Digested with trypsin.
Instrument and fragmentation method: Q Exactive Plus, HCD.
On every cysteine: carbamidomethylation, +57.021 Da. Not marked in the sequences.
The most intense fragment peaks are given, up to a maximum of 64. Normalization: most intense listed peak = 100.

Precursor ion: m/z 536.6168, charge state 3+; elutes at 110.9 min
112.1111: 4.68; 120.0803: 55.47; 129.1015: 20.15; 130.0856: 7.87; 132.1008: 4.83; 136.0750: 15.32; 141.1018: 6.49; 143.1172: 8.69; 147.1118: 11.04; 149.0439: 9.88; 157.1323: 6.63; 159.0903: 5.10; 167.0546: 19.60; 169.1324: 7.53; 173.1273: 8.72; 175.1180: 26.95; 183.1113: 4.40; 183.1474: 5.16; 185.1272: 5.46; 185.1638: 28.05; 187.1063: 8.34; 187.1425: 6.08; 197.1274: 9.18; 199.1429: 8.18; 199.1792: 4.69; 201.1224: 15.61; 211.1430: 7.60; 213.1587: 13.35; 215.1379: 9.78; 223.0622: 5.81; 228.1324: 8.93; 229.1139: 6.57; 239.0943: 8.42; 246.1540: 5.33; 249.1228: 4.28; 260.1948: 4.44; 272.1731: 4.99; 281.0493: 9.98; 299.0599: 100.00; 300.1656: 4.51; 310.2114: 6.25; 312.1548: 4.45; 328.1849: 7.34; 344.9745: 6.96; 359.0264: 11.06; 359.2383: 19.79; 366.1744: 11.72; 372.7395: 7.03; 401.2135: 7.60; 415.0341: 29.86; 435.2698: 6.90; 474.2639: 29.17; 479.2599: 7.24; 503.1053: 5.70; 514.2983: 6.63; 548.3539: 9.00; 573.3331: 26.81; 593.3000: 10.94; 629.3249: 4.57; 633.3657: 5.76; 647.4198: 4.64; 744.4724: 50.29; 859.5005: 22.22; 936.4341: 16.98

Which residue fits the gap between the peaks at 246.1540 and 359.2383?
The residue mass of leucine or isoleucine (L/I) is 113.0841, which matches the gap of 113.0843.

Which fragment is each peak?
- 175.12: y1 +R
- 246.15: y2 +A
- 359.24: y3 +I
- 474.26: y4 +D
- 573.33: y5 +V
- 229.11: b2 +DI
- 366.17: b3 +H
- 479.26: b4 +L
- 593.30: b5 +N
- 936.43: b8 +LDD
- 201.12: a2
- 328.18: internal-VDI

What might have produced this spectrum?
1. DIHLNLDDVVDIAR (confidence 0.99)

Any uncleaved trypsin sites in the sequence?
None.

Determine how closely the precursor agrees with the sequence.
We calculate m/z 536.6178, so the error is -1.8 ppm.

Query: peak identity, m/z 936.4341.
That peak, m/z 936.4341, is b8: the first 8 residues (DIHLNLDD), charge 1+.

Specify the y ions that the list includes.
y1, y2, y3, y4 and y5.